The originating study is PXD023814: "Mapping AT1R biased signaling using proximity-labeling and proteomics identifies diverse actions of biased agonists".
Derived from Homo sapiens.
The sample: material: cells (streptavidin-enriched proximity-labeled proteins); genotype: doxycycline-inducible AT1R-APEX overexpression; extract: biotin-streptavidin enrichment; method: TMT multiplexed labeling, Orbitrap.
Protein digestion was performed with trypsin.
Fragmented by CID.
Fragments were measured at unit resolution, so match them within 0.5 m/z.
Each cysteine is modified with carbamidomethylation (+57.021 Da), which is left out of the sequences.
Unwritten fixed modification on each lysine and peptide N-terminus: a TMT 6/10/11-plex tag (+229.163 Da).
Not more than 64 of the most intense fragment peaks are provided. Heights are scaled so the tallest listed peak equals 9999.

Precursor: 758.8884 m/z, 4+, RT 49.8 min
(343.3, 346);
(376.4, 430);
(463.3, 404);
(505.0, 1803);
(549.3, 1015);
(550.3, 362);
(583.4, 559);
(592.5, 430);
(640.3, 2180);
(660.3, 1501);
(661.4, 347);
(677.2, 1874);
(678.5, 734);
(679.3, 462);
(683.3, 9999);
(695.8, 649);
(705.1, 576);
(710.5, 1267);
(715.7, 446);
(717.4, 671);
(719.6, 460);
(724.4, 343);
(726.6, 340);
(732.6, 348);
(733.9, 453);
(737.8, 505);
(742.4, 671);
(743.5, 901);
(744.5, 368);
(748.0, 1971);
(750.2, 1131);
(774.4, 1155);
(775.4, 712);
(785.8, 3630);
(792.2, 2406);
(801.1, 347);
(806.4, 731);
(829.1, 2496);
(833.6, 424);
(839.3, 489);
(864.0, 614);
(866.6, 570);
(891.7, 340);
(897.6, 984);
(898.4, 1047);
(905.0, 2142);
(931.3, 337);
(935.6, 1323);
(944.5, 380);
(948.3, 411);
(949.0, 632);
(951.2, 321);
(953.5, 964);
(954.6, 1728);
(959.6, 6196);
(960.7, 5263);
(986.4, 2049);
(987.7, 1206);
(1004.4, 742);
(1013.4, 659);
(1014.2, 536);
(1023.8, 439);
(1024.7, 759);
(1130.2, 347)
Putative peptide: none found